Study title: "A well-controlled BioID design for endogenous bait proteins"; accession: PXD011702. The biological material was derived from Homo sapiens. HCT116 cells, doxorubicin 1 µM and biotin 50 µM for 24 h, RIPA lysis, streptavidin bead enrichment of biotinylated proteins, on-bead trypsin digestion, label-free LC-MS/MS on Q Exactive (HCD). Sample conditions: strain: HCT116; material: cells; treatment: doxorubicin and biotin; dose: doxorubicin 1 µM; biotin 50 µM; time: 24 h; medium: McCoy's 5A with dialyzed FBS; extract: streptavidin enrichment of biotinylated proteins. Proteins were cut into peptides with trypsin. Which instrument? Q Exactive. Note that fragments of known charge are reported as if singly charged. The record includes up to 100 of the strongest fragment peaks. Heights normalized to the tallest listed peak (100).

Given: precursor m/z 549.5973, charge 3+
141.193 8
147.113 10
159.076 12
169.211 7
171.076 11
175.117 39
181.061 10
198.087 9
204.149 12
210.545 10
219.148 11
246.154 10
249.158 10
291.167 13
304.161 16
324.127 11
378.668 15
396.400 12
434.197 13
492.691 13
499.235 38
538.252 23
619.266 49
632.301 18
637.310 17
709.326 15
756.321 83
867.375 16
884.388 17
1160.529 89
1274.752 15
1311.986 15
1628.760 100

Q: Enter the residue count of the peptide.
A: Number of residues: 14.

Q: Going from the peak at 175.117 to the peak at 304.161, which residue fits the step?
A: Observed 129.044, residue mass 129.043, matched to glutamate (E).

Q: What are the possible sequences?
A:
#1 QSGTIYLQHADEER [99%]

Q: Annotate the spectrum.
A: y1 175.117, y2 304.161, y5 619.266, y6 756.321, y6++ 378.668, y7 884.388, y8++ 499.235, y9 1160.529, y10++ 637.310, y7-NH3 867.375, b2-H2O 198.087, b6-H2O 632.301, internal GT 159.076, internal HAD 324.127